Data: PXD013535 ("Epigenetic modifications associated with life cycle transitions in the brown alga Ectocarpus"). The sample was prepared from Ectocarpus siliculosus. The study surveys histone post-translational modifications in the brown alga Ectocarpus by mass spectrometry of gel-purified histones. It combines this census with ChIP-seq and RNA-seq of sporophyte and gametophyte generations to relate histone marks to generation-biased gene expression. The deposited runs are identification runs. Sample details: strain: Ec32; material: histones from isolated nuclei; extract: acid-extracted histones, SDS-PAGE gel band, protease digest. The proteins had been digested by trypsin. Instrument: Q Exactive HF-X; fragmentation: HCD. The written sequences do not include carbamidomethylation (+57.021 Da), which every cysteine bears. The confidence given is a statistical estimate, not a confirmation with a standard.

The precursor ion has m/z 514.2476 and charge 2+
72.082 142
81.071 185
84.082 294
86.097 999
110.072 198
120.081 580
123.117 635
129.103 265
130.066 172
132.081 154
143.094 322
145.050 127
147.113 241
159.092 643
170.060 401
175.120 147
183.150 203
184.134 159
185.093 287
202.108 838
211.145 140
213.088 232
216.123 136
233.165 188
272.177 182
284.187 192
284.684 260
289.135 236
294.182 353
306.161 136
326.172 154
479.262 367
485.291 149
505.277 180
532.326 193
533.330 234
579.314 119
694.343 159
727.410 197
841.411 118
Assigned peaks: 147.113 [y1 +K]; 294.182 [y2 +F]; 579.314 [y5 +GID]; 694.343 [y6 +D]; 841.411 [y7 +F]; 129.103 [y1-H2O]; 306.161 [a2]; 84.082 [immonium K-NH3]; 86.097 [immonium L/I]; 120.081 [immonium F]; 159.092 [immonium W]
Interpretation: WFDGIDFK, 0.99
Modifications: none
Formula: C51H66N10O13
Calculated monoisotopic mass: 1026.4811 Da
Precursor error: -0.4 ppm
Share of listed intensity explained: 36%
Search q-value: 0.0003
Species: Ectocarpus siliculosus
Residues whose order the peaks leave open: G4-D6